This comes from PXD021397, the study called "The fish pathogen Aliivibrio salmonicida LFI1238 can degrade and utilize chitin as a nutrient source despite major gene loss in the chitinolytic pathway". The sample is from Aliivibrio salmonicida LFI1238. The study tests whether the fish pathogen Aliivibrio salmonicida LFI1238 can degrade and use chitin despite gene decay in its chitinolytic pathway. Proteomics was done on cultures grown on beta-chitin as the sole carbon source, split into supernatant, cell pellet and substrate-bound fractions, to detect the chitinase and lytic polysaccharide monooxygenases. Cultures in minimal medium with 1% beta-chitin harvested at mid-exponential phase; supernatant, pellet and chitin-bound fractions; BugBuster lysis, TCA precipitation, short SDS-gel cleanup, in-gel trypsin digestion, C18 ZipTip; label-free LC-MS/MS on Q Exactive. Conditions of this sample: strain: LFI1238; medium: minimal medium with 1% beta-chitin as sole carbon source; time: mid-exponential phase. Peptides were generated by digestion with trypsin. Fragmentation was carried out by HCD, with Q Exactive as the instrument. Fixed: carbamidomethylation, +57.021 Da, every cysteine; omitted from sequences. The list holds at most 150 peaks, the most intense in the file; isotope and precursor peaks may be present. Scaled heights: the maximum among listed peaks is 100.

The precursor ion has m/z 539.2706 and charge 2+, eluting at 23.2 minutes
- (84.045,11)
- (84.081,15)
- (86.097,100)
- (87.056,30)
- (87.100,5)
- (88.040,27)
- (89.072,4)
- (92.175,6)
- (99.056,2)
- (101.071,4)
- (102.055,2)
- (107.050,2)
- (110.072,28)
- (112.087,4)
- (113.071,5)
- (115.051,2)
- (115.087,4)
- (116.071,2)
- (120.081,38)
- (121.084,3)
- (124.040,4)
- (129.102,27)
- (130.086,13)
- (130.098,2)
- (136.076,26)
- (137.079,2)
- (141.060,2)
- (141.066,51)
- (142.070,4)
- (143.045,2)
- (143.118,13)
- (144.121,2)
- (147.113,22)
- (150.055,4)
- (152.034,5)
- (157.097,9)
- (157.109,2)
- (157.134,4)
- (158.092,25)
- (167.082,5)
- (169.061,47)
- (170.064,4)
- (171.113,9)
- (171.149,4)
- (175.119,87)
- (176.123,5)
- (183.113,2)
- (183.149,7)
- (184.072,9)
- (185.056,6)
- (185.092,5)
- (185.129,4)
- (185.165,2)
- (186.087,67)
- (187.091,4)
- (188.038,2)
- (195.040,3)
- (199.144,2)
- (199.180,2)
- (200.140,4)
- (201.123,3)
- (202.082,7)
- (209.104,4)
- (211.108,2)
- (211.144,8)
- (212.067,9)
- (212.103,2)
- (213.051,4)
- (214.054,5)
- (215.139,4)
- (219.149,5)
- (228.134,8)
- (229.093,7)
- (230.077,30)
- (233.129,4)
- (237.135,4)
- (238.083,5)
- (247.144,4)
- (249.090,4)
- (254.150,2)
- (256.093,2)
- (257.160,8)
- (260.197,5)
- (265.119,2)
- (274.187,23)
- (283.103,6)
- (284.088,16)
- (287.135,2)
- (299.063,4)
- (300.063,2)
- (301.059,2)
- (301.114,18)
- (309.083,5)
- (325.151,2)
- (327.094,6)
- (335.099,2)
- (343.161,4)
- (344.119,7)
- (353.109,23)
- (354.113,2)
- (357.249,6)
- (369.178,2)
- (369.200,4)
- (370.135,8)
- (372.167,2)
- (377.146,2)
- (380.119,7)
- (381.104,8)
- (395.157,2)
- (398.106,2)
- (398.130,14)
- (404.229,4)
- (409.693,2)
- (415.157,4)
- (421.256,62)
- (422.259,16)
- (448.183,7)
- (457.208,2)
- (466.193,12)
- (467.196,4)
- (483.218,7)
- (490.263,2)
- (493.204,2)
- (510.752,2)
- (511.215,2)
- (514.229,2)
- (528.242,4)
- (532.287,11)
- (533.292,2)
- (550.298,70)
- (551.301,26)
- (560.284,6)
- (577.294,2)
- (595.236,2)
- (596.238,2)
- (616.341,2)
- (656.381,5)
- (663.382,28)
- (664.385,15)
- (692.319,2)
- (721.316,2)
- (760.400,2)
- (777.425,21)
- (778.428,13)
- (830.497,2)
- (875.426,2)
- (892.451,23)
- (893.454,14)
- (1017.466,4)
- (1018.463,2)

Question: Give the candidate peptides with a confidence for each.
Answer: ANDNLEFVR, probability 0.99

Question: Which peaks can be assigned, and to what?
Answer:
m/z 175.119: y1+
m/z 274.187: y2+
m/z 421.256: y3+
m/z 550.298: y4+
m/z 663.382: y5+
m/z 777.425: y6+
m/z 892.451: y7+
m/z 186.087: b2+
m/z 301.114: b3+
m/z 415.157: b4+
m/z 528.242: b5+
m/z 157.109: y1-H2O+
m/z 257.160: y2-NH3+
m/z 404.229: y3-NH3+
m/z 532.287: y4-H2O+
m/z 760.400: y6-NH3+
m/z 875.426: y7-NH3+
m/z 169.061: b2-NH3+
m/z 283.103: b3-H2O+
m/z 284.088: b3-NH3+
m/z 398.130: b4-NH3+
m/z 511.215: b5-NH3+
m/z 158.092: a2+
m/z 200.140: internal NL-CO
m/z 202.082: internal ND-CO
m/z 219.149: internal FV-CO
m/z 228.134: internal NL
m/z 230.077: internal ND
m/z 247.144: internal FV
m/z 343.161: internal DNL
m/z 344.119: internal NDN
m/z 457.208: internal NDNL
m/z 84.045: imm E-H2O
m/z 86.097: imm L/I
m/z 87.056: imm N
m/z 88.040: imm D
m/z 102.055: imm E
m/z 112.087: imm R-NH3
m/z 120.081: imm F
m/z 87.100: imm L/I 13C
m/z 121.084: imm F 13C
m/z 170.064: b2-NH3+ 13C
m/z 176.123: y1+ 13C
m/z 187.091: b2+ 13C
m/z 422.259: y3+ 13C
m/z 533.292: y4-H2O+ 13C
m/z 551.301: y4+ 13C
m/z 664.385: y5+ 13C
m/z 778.428: y6+ 13C
m/z 893.454: y7+ 13C

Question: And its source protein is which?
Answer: Outer membrane protein TolC (tolC, B6ELZ6), residues 139 to 147.